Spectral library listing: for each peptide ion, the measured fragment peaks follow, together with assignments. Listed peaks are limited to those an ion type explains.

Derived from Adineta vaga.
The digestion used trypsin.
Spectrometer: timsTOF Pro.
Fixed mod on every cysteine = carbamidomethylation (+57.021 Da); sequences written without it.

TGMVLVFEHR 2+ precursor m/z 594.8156
(290.1178, 20) b3
(312.1797, 9) y2
(361.1898, 4) a4
(389.1872, 5) b4
(401.2251, 3) internal-GMVL
(424.1986, 2) y3-NH3
(441.2199, 6) y3
(474.2774, 7) a5
(502.2713, 2) b5
(544.2915, 4) y9(2+)
(571.2598, 4) y4-NH3
(588.2895, 53) y4
(670.3306, 6) y5-NH3
(687.3565, 66) y5
(783.4208, 9) y6-NH3
(800.4432, 100) y6
(877.4586, 2) b8
(899.5087, 40) y7
(1030.5537, 8) y8
Confidence in the match: very strong, 99%

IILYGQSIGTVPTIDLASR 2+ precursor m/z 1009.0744
(334.1775, 5) internal-LYG
(340.2612, 12) b3
(349.1487, 5) internal-YGQ
(446.2731, 6) y4
(462.2362, 4) internal-LYGQ
(503.3221, 5) b4
(561.2983, 15) y5
(688.4052, 22) b6
(757.4290, 13) b7-H2O
(775.4365, 22) b7
(870.5055, 17) b8-H2O
(872.4841, 100) y8
(888.5208, 21) b8
(927.5289, 4) b9-H2O
(945.5339, 7) b9
(971.5547, 15) y9
(1000.0604, 10) p-H2O(2+)
(1072.5901, 16) y10
(1127.6494, 12) b11-H2O
(1129.6241, 63) y11
(1145.6659, 4) b11
(1146.6608, 5) b11 iso1
(1242.7041, 17) b12
(1329.7351, 19) y13
(1457.7921, 5) y14
(1660.8599, 4) y16-NH3
(1677.8810, 21) y16
(1790.9637, 22) y17
(2017.1349, 59) p
Confidence in the match: very strong, 98%

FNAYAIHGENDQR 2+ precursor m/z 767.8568
(262.1201, 2) b2
(303.1778, 6) y2
(333.1571, 6) b3
(420.1868, 2) internal-NAYA
(468.2251, 1) a4
(496.2216, 3) b4
(520.2524, 2) y9(2+)
(539.2612, 3) a5
(550.2323, 2) b5-NH3
(567.2559, 6) b5
(652.3461, 2) a6
(661.2933, 1) y5
(663.3204, 1) b6-NH3
(680.3408, 2) b6
(718.3131, 19) y6
(758.8422, 2) p-H2O(2+)
(789.4071, 3) a7
(817.4015, 5) b7
(838.3467, 1) y7-NH3
(855.3719, 25) y7
(968.4565, 10) y8
(1003.4578, 1) b9
(1039.4960, 9) y9
(1202.5577, 8) y10
(1232.5317, 5) b11
(1273.5908, 8) y11
(1387.6340, 4) y12
(1534.7052, 100) p
Confidence in the match: very strong, 99%

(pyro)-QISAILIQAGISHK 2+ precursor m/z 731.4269
(284.1703, 3) y2
(294.1453, 4) b3-H2O
(298.2111, 1) internal-AIL
(312.1570, 13) b3
(353.1963, 2) y3-H2O
(355.1976, 5) a4
(365.1820, 33) b4-H2O
(371.2063, 12) y3
(383.1935, 50) b4
(385.2459, 4) internal-ISAI
(426.2726, 2) internal-LIQA
(468.2801, 11) a5
(468.3157, 2) internal-ILIQ
(496.2775, 67) b5
(541.3086, 22) y5
(581.3651, 3) a6
(594.3395, 3) y6-H2O
(609.3620, 28) b6
(612.3481, 35) y6
(619.3635, 6) y12(2+)
(722.3922, 4) y7-H2O
(722.4465, 9) b7
(723.3828, 23) y7-NH3
(740.4053, 57) y7
(835.4808, 2) y8-H2O
(853.4895, 100) y8
(921.5411, 3) b9
(966.5724, 61) y9
(1079.6604, 12) y10
(1237.7374, 2) y12
(1461.8406, 45) p
Confidence in the match: very strong, 99%

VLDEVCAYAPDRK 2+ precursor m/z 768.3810
(303.2141, 3) y2
(328.1861, 5) b3
(344.1466, 2) internal-DEV
(429.2347, 3) a4
(457.2285, 15) b4
(498.2700, 4) y4-NH3
(515.2956, 17) y4
(528.3063, 6) a5
(538.2883, 2) b5-H2O
(556.2986, 5) b5
(586.3286, 15) y5
(604.7925, 8) y10(2+)
(662.3029, 9) y11(2+)
(716.3302, 3) b6
(749.3953, 20) y6
(787.3642, 3) b7
(820.4316, 19) y7
(980.4581, 34) y8
(1079.5350, 9) y9
(1208.5737, 3) y10
(1323.5956, 14) y11
(1436.6820, 10) y12
(1535.7545, 100) p
Confidence in the match: very strong, 99%